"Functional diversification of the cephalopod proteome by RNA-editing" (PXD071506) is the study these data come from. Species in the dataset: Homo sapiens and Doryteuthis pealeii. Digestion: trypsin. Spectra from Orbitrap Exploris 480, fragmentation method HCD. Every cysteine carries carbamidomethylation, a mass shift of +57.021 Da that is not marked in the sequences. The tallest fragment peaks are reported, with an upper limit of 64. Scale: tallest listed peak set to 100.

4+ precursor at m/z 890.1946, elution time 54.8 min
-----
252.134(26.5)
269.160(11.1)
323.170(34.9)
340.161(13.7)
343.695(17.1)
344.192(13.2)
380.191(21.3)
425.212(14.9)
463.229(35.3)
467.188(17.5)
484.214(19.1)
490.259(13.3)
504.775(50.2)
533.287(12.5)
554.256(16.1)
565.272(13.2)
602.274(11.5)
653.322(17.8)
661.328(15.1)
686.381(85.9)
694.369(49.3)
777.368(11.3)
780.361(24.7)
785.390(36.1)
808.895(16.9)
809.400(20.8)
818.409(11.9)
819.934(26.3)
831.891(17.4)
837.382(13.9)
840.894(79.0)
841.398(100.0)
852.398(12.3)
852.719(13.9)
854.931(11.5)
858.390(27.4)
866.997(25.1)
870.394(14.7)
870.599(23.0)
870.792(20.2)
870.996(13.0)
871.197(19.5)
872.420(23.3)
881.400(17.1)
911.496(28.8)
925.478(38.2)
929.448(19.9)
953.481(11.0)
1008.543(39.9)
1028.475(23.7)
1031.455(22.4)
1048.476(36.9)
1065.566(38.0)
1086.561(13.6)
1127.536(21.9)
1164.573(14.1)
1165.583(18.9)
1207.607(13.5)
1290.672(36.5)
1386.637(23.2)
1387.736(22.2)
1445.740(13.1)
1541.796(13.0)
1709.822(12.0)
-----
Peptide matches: {"SGPQNPQAGPGGPPSGPPQPGGPPGPPQGPPQPVQQSK": "very likely, 90%"}
Formula: C155H237N47O50
Calculated mass: 3556.7447 Da
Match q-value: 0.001
Protein match: Synaptobrevin (P47194)
Measured neutral mass: 3556.749 Da
Interpreted peaks:
mz,ion
490.259,y(4)
686.381,y(6)
343.695,y(6)++
911.496,y(8)
1008.543,y(9)
504.775,y(9)++
1065.566,y(10)
533.287,y(10)++
1290.672,y(12)
1387.736,y(13)
694.369,y(13)++
1541.796,y(15)
819.934,y(16)++
925.478,y(19)++
1086.561,y(22)++
484.214,b(5)
780.361,b(8)
837.382,b(9)
1048.476,b(12)
1386.637,b(16)
344.192,y(3)-H2O
467.188,b(5)-NH3
1031.455,b(12)-NH3
252.134,int GPP
323.170,int PPQ
340.161,int PQN
380.191,int GPPQ
463.229,int PGGPPG
565.272,int PQNPQ